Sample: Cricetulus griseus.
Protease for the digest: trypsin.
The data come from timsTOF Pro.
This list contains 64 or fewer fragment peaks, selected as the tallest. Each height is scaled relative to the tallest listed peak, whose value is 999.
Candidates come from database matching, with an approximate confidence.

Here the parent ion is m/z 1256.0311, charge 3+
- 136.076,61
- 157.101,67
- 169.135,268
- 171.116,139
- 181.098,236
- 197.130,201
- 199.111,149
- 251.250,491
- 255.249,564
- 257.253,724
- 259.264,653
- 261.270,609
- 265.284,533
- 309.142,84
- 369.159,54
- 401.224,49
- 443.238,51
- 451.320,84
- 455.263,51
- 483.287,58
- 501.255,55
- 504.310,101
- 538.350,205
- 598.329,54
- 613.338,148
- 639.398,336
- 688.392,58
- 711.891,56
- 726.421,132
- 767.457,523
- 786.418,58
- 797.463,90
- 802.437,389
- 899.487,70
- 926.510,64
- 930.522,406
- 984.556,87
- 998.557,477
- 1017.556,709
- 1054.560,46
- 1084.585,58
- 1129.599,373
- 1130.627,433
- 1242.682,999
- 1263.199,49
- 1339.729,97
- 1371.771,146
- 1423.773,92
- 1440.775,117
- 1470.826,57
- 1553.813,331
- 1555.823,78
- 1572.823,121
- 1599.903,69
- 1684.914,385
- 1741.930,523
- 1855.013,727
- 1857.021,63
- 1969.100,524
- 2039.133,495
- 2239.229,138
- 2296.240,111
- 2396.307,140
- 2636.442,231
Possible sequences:
1. [TMTpro]-AQPSNPVMLPTMIGLLAEAGVQLLSYQTSK[TMTpro]: confident
Molecular formula: C156[13C]14H283N37[15N]4O49S2 | Mass error: +0.2 ppm | Share of listed intensity explained: 59% | Bond coverage: 23 of 29 | Source protein: D-3-phosphoglycerate dehydrogenase (Phgdh, G3HP75) | Protein positions: 470-499 | Measured neutral mass: 3765.071 Da
Peak identities:
- 136.076,61 imm Y
- 157.101,67 n/a
- 169.135,268 int PV-CO
- 171.116,139 n/a
- 181.098,236 n/a
- 197.130,201 int PV
- 199.111,149 n/a
- 251.250,491 n/a
- 255.249,564 n/a
- 257.253,724 n/a
- 259.264,653 n/a
- 261.270,609 n/a
- 265.284,533 n/a
- 309.142,84 n/a
- 369.159,54 n/a
- 401.224,49 n/a
- 443.238,51 n/a
- 451.320,84 y1+
- 455.263,51 n/a
- 483.287,58 n/a
- 501.255,55 n/a
- 504.310,101 b2+
- 538.350,205 y2+
- 598.329,54 n/a
- 613.338,148 int PTMIGL
- 639.398,336 y3+
- 688.392,58 b4+
- 711.891,56 n/a
- 726.421,132 n/a
- 767.457,523 y4+
- 786.418,58 n/a
- 797.463,90 n/a
- 802.437,389 b5+
- 899.487,70 b6+
- 926.510,64 n/a
- 930.522,406 y5+
- 984.556,87 n/a
- 998.557,477 b7+
- 1017.556,709 y6+
- 1054.560,46 n/a
- 1084.585,58 n/a
- 1129.599,373 b8+
- 1130.627,433 y7+
- 1242.682,999 b9+
- 1263.199,49 n/a
- 1339.729,97 b10+
- 1371.771,146 y9+
- 1423.773,92 n/a
- 1440.775,117 b11+
- 1470.826,57 n/a
- 1553.813,331 b12-H2O+
- 1555.823,78 n/a
- 1572.823,121 n/a
- 1599.903,69 n/a
- 1684.914,385 b13+
- 1741.930,523 b14+
- 1855.013,727 b15+
- 1857.021,63 n/a
- 1969.100,524 n/a
- 2039.133,495 b17+
- 2239.229,138 b19+
- 2296.240,111 b20+
- 2396.307,140 n/a
- 2636.442,231 b23+